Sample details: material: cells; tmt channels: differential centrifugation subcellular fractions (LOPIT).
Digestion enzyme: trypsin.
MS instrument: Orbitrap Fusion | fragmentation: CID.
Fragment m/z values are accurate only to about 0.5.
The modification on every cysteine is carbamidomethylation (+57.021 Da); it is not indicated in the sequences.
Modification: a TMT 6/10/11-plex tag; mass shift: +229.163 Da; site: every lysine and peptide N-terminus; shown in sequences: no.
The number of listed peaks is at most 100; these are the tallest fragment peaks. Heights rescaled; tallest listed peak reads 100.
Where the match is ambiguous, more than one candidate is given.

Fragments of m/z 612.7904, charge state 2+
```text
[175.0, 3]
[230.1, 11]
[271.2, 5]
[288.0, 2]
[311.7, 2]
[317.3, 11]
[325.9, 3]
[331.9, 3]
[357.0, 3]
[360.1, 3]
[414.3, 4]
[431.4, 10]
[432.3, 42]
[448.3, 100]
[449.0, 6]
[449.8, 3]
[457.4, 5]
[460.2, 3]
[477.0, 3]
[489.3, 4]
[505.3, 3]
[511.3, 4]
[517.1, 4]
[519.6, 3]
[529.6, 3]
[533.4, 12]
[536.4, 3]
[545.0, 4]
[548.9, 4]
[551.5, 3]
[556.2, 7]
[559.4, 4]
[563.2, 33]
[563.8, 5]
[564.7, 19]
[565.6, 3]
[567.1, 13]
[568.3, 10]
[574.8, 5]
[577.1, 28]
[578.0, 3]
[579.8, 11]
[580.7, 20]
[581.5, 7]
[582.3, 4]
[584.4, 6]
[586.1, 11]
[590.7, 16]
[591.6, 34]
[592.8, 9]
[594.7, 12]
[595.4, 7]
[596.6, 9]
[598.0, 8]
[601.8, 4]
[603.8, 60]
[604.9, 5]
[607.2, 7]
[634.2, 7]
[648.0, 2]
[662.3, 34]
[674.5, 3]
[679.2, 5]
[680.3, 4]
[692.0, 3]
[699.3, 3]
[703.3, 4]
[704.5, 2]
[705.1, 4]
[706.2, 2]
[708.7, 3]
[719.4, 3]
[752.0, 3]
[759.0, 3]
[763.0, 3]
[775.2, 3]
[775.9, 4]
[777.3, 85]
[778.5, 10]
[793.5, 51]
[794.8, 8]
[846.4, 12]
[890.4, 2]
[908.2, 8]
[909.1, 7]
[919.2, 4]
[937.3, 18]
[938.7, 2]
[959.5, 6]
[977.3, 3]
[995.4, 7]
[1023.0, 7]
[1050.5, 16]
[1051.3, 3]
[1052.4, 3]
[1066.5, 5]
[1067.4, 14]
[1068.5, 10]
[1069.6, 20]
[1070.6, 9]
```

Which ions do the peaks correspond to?
y1 at 175.0 | y2-NH3 at 271.2 | b1 at 317.3 | b2-H2O at 414.3 | b2 at 432.3 | y3 at 448.3 | a3 at 505.3 | b3 at 533.4 | y4 at 563.2 | parent-H2O²⁺ at 603.8 | b4 at 662.3 | b5 at 777.3 | b5 iso1 at 778.5 | y6 at 793.5 | y7-H2O at 890.4 | b6 at 937.3 | b7 at 1050.5

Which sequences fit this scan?
SDTEDCIR
ID confidence: high, 99%

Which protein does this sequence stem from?
Nuclear cap-binding protein subunit 2 (PAPYR_4334, A0ABQ8UMT3), residues 86 to 93.